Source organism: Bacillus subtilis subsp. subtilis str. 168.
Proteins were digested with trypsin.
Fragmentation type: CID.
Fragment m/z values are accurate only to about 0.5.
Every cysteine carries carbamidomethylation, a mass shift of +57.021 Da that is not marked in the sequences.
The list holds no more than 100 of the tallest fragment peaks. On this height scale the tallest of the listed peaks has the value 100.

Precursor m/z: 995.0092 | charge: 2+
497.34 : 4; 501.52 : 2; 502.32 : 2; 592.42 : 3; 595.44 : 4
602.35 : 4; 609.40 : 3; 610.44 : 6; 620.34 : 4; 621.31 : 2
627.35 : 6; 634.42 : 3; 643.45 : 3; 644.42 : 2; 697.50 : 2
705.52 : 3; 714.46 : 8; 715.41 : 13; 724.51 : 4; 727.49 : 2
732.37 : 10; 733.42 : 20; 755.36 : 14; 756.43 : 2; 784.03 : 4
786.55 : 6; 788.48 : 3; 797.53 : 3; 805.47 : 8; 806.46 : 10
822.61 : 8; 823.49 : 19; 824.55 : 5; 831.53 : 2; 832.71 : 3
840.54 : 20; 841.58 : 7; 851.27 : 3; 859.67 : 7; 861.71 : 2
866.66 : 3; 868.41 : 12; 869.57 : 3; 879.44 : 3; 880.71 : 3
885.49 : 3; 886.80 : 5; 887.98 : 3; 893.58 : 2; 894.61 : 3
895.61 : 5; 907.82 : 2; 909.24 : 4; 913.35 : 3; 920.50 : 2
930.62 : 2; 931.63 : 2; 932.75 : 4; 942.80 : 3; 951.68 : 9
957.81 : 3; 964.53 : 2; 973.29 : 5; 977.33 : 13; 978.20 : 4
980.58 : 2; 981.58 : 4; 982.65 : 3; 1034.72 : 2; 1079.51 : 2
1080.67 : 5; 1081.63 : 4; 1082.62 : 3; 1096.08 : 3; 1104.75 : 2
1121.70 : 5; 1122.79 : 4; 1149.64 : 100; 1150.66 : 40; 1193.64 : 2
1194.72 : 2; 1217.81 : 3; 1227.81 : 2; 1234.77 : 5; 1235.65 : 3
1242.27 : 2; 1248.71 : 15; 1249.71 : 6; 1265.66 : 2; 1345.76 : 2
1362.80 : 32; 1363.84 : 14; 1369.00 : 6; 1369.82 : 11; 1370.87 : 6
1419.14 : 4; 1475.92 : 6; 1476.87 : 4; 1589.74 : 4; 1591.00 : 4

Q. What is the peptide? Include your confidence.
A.
* GTLQNINVPALLCFGEDK, very high

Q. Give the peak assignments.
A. 1149.64: y10; 1150.66: y10 M+1; 1362.80: y12; 840.54: b8; 823.49: b8-NH3; 1248.71: y11; 1363.84: y12 M+1; 755.36: y6; 868.41: y7; 822.61: b8-H2O; 841.58: b8 M+1; 1249.71: y11 M+1; 610.44: b6-NH3; 627.35: b6; 1475.92: y13; 824.55: b8-NH3 M+1; 1121.70: b11; 1234.77: b12; 981.58: y8; 595.44: y5; 497.34: b5-NH3; 1476.87: y13 M+1; 724.51: b7-NH3; 1122.79: b11 M+1; 1235.65: b12 M+1; 609.40: b6-H2O; 869.57: y7 M+1; 1217.81: b12-NH3; 982.65: y8 M+1; 980.58: a10; 920.50: b9-NH3; 756.43: y6 M+1; 964.53: y8-NH3; 1345.76: y12-NH3; 1104.75: b11-NH3

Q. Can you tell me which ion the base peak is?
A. That's y10 at m/z 1149.64, in other words the last 10 residues (PALLCFGEDK), charge 1+.

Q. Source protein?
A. AB hydrolase superfamily protein YdjP (ydjP, O34592), residues 201 to 218.